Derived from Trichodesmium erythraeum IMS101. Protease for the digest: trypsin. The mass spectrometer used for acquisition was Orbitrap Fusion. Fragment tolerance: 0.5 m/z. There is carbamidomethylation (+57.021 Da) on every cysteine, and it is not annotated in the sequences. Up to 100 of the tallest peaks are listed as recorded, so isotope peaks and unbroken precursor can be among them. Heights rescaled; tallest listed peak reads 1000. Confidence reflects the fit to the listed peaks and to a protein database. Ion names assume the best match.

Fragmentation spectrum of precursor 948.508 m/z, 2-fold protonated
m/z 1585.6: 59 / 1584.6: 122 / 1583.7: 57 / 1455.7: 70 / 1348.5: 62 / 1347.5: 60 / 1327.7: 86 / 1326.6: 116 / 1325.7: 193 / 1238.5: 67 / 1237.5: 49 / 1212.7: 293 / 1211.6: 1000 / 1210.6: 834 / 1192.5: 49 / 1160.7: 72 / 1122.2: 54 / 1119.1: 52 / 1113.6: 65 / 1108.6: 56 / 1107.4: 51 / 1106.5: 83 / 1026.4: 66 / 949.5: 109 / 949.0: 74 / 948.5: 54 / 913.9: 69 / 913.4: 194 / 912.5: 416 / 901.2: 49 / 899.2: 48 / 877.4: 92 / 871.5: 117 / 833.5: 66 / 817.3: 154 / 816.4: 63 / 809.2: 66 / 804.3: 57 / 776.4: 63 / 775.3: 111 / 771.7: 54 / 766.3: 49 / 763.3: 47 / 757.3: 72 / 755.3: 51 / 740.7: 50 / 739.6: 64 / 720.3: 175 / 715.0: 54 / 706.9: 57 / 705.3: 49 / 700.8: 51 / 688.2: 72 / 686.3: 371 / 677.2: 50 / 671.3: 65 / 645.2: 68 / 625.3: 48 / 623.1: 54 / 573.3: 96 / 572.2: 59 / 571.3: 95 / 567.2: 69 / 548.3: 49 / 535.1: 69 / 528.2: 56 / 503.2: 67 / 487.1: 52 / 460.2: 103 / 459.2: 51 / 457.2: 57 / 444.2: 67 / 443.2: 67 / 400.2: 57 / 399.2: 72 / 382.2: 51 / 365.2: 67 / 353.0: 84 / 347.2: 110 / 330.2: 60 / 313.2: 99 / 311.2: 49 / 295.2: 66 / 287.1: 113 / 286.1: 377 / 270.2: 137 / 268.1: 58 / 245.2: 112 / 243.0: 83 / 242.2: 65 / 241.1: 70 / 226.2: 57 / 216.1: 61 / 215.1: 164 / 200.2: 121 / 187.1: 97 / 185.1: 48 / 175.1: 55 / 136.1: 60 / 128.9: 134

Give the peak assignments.
1210.6 y11, 912.5 y8, 686.3 b6, 913.4 y8+i, 1325.7 y12, 200.2 b2, 1326.6 y12+i, 775.3 b14²⁺, 347.2 y3, 460.2 y4, 313.2 b3, 573.3 y5, 571.3 b5, 443.2 y4-NH3, 295.2 b3-H2O, 1113.6 y10, 330.2 y3-NH3, 1583.7 y14, 175.1 y1, 755.3 a7, 1192.5 b11-H2O, 766.3 b7-NH3

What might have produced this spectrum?
AKLEEDPSNPELILTAR (99%)